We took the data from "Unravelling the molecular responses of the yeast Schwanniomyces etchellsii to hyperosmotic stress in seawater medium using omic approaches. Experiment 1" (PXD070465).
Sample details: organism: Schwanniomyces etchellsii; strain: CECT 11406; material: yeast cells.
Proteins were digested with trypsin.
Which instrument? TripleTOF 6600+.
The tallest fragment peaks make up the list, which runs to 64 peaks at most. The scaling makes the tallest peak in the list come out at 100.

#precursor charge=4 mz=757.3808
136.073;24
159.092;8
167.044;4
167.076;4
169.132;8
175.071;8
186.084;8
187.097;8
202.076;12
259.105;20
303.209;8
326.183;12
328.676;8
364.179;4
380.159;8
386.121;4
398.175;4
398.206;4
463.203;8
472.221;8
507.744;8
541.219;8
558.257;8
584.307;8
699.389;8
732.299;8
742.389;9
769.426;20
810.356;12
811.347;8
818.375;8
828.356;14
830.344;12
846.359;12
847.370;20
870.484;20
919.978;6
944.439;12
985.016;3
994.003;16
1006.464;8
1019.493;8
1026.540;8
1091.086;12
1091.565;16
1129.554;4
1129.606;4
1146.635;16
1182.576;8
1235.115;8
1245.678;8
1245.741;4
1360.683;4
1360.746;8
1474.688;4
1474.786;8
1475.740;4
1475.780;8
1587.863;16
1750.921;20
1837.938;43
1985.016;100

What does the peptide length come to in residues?
The peptide has 26 residues.

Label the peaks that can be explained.
- 303.209: y2 +RK
- 328.676: y5^2+ +SEH
- 769.426: y6 +I
- 870.484: y7 +T
- 1146.635: y9 +YI
- 1245.678: y10 +V
- 1360.746: y11 +D
- 1474.786: y12 +N
- 1587.863: y13 +L
- 1750.921: y14 +Y
- 584.307: y14^3+
- 1837.938: y15 +S
- 1985.016: y16 +F
- 1091.086: y18^2+ +PV
- 1235.115: y21^2+ +SSN
- 259.105: b3 +SNG
- 558.257: b5 +LW
- 846.359: b8 +SSN
- 1129.606: y9-NH3
- 828.356: b8-H2O
- 818.375: a8
- 175.071: internal-SS
- 398.206: internal-SNPV
- 136.073: imm(Y)
- 159.092: imm(W)
- 1475.780: y12 M+1

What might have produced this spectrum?
SNGLWSSNPVFSYLNDVYITISEHRK, 99%

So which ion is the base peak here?
The peak at m/z 1985.016 is the ion y16, which here means the last 16 residues (FSYLNDVYITISEHRK), charge 1+.

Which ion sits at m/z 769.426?
m/z 769.426 is due to y6, that is, the last 6 residues (ISEHRK), charge 1+.

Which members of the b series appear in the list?
b3, b5 and b8.

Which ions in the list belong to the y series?
y2, y5, y6, y7, y9, y10, y11, y12, y13, y14, y15, y16, y18 and y21.